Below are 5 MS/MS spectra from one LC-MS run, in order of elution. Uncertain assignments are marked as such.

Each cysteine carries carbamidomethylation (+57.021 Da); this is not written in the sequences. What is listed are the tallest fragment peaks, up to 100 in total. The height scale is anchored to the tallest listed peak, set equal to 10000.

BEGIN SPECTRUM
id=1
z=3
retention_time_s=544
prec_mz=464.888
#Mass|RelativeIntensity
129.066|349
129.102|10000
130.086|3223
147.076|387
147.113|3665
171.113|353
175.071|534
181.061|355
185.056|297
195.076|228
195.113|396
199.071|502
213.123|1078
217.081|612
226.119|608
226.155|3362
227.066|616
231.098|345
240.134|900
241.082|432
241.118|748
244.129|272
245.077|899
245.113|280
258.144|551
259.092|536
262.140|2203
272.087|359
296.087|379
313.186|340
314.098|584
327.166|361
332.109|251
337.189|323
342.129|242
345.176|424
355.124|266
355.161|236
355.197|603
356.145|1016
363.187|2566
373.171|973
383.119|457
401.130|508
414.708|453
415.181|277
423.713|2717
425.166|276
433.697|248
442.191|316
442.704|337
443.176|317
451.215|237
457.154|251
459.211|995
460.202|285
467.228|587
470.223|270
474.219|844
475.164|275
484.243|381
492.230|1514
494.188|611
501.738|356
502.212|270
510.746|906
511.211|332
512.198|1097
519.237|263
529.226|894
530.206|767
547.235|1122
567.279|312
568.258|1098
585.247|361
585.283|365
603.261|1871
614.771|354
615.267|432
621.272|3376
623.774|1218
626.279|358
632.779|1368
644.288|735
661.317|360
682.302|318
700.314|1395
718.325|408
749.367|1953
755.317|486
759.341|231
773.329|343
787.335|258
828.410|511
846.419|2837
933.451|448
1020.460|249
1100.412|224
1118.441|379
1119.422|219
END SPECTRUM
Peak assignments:
y1 +K 147.113
y2 +D 262.140
y3 +T 363.187
y4 +E 492.230
y5 +E 621.272
y6 +K 749.367
y7 +P 846.419
y7^2 423.713
y8 +S 933.451
y8^2 467.228
y9^2 +S 510.746
y10^2 +D 568.258
y11^2 +E 632.779
b2 +KE 258.144
b3 +D 373.171
b4 +S 460.202
b5 +S 547.235
b6 +P 644.288
b8^2 +KE 451.215
b11^2 +ETD 623.774
y1-18 129.102
y1-17 130.086
y2-18 244.129
y2-17 245.113
y4-18 474.219
y5-18 603.261
y7-18 828.410
y7-18^2 414.708
y9-18^2 501.738
b2-18 240.134
b2-17 241.118
b3-18 355.161
b3-17 356.145
b4-18 442.191
b4-17 443.176
b5-18 529.226
b5-17 530.206
b6-18 626.279
b8-17^2 442.704
b11-18^2 614.771
b11-17^2 615.267
a3 345.176
a5 519.237
p-17^3 459.211
int(SS-28) 147.076
int(SS) 175.071
int(TD-18) 199.071
int(TD) 217.081
int(PK) 226.155
int(ED-18) 227.066
int(ET) 231.098
int(EE-18) 241.082
int(ED) 245.077
int(EE) 259.092
int(SPK) 313.186
int(EDS-18) 314.098
int(EDS) 332.109
int(PKE-18) 337.189
int(PKE) 355.197
int(EETD) 475.164
int(PKEET) 585.283
int(PKEETD) 700.314
What it could be: {"KEDSSPKEETDK": 0.99}
Protein's organism: Homo sapiens

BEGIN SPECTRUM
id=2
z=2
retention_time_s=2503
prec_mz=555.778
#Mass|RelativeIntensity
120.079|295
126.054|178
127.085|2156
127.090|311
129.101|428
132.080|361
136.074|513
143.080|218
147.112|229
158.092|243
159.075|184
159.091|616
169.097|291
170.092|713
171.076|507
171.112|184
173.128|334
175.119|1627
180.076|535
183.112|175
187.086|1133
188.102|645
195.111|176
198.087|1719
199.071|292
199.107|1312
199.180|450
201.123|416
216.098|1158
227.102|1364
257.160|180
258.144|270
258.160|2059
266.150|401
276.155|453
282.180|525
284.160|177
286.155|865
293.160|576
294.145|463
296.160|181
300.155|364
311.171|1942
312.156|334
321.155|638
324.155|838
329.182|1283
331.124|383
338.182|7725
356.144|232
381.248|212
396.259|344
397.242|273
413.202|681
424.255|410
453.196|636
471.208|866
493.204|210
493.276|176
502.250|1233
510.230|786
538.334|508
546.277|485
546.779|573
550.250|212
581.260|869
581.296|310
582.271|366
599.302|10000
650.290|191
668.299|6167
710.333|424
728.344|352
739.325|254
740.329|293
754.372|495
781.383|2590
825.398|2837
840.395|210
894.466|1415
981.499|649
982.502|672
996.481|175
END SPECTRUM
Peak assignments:
y1 +R 175.119
y2 +Y 338.182
y4 +GD 510.230
y6 +SA 668.299
y7 +I 781.383
y8 +L 894.466
y9 +S 981.499
b2 +QS 216.098
b3 +L 329.182
y1-17 158.092
y2-17 321.155
y4-17 493.204
y6-18 650.290
b2-18 198.087
b2-17 199.071
b3-18 311.171
b3-17 312.156
b4-18 424.255
b8-18 754.372
a2 188.102
p-18^2 546.277
int(SA) 159.075
int(SL-28) 173.128
int(SL-18) 183.112
int(SL) 201.123
int(SAGD) 331.124
imm. Y 136.074
p-18^2 isotope 546.779
y9 isotope 982.502
What it could be: {"QSLISAGDYR picked at isotope +1": 0.90}
Protein's organism: Homo sapiens

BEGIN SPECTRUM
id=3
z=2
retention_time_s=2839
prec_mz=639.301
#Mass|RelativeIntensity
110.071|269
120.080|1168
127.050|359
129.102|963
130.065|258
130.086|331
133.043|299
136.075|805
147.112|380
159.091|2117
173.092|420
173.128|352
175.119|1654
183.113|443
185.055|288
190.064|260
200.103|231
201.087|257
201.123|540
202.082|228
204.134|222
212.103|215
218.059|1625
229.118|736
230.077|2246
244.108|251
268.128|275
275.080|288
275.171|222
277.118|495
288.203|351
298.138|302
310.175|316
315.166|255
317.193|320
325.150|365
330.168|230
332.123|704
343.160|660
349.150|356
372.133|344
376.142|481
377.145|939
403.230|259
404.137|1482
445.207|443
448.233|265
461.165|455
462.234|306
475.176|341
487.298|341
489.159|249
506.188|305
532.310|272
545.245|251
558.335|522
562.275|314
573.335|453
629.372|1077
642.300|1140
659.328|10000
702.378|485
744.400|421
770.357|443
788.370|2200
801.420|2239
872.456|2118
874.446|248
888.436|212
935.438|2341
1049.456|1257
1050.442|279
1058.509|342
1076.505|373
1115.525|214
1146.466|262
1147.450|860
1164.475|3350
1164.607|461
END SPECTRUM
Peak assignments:
y1 +R 175.119
y2 +L 288.203
y3 +C 448.233
y4 +N 562.275
y5 +P 659.328
y5^2 330.168
y6 +E 788.370
y7 +F 935.438
b2 +IN(+0.98) 229.118
b3 +N 343.160
y4-17 545.245
y5-17 642.300
y6-18 770.357
b3-18 325.150
a2 201.123
a3 315.166
int(PNC) 372.133
int(N(+0.98)NF) 377.145
int(N(+0.98)NFE) 506.188
imm. F 120.080
imm. C(cam) 133.043
What it could be: {"IN(+0.98)NFEPNCLR": 0.98}
Protein's organism: Homo sapiens

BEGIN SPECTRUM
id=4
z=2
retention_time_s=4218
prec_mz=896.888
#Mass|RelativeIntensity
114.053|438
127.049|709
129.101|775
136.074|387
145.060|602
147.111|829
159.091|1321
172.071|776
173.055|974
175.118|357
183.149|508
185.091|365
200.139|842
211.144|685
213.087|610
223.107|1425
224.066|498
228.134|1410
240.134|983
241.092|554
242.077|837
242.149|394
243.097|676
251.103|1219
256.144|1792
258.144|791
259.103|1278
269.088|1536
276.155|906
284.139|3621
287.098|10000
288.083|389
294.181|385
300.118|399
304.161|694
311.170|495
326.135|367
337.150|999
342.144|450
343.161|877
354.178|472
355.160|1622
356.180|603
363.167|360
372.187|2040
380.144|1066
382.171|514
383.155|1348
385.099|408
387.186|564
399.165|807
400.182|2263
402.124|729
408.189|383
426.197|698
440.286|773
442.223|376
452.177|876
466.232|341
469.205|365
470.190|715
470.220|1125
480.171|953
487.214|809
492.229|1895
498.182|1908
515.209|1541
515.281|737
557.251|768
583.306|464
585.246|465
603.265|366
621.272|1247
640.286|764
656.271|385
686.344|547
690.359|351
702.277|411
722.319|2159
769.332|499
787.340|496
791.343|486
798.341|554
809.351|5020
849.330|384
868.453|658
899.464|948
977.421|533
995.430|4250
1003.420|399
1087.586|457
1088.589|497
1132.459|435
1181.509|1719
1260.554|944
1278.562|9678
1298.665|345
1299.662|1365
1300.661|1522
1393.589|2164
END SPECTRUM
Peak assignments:
y1 +K 147.111
y2 +E 276.155
y4 +SE 492.229
y5 +E 621.272
y6 +T 722.319
y7 +S 809.351
y8 +W 995.430
y9 +W 1181.509
y10 +P 1278.562
y11 +D 1393.589
b2 +N(+0.98)G 173.055
b3 +N 287.098
b4 +L 400.182
b5 +D 515.209
b7 +PW 798.341
y1-18 129.101
y2-18 258.144
y3-18 387.186
y5-18 603.265
y7-18 791.343
y8-18 977.421
y10-18 1260.554
b3-18 269.088
b4-18 382.171
b4-17 383.155
b5-17 498.182
a2 145.060
a3 259.103
a4 372.187
a5 487.214
int(GN) 172.071
int(DP-28) 185.091
int(NL-28) 200.139
int(DP) 213.087
int(NL) 228.134
int(PW-28) 256.144
int(PW) 284.139
int(NLD) 343.161
int(DPW) 399.165
int(PWW) 470.220
int(PWWS) 557.251
int(DPWW) 585.246
int(PWWSTE) 787.340
imm. W 159.091
What it could be: {"N(+0.98)GNLDPWWSTESEEK": 0.80, "NGN(+0.98)LDPWWSTESEEK": 0.20}
Protein's organism: Homo sapiens

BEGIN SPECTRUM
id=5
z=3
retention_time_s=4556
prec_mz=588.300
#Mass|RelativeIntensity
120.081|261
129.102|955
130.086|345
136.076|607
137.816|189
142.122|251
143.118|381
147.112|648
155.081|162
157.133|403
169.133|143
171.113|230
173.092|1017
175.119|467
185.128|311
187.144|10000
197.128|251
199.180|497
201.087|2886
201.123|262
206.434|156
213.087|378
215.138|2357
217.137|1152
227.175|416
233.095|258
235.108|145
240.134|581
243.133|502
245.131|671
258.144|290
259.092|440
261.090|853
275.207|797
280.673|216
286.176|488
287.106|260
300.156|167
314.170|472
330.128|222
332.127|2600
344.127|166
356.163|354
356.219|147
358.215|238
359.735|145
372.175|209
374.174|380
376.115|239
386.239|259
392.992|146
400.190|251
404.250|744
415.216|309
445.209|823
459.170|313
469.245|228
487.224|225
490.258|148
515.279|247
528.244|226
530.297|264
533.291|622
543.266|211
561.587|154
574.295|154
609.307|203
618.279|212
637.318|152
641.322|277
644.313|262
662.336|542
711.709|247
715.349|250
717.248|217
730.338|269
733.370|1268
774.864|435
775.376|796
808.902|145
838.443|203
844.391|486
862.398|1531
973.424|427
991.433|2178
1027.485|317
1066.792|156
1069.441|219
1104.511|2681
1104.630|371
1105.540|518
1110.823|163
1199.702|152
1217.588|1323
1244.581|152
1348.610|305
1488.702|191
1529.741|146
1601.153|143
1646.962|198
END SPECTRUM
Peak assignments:
y1 +K 147.112
y2 +K 275.207
y3 +E 404.250
y4 +E 533.291
y5 +E 662.336
y6 +A 733.370
y10^2 609.307
y13^2 +AEM 774.864
b2 +TL 215.138
b3 +A 286.176
b4 +E 415.216
y1-18 129.102
y1-17 130.086
y3-18 386.239
y4-18 515.279
y4-18^2 258.144
y5-18 644.313
y6-18 715.349
y7-18 844.391
y8-18^2 487.224
b2-18 197.128
b5-18 528.244
b6-18 641.322
a2 187.144
int(LAE) 314.170
int(Q(+0.98)EA) 330.128
int(AEM) 332.127
int(EML-18) 356.163
int(LLQ(+0.98)) 356.219
int(MLL) 358.215
int(LQ(+0.98)E) 372.175
int(EML) 374.174
int(LAEM) 445.209
int(Q(+0.98)EAE) 459.170
What it could be: {"TLAEMLLQ(+0.98)EAEEEKK": 0.95}
Protein's organism: Homo sapiens

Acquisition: This sample is of Homo sapiens origin. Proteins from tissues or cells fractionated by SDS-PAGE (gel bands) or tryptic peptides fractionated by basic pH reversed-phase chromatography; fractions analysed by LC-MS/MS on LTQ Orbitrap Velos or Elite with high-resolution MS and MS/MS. Experimental condition: clinical group: histologically normal; time: adult; material: ovary; extract: basic reversed-phase peptide fractionation; method: basic reversed-phase fractionation, LTQ Orbitrap Elite; fraction: 03. The peptides result from digestion with trypsin. Precursors were fragmented using HCD.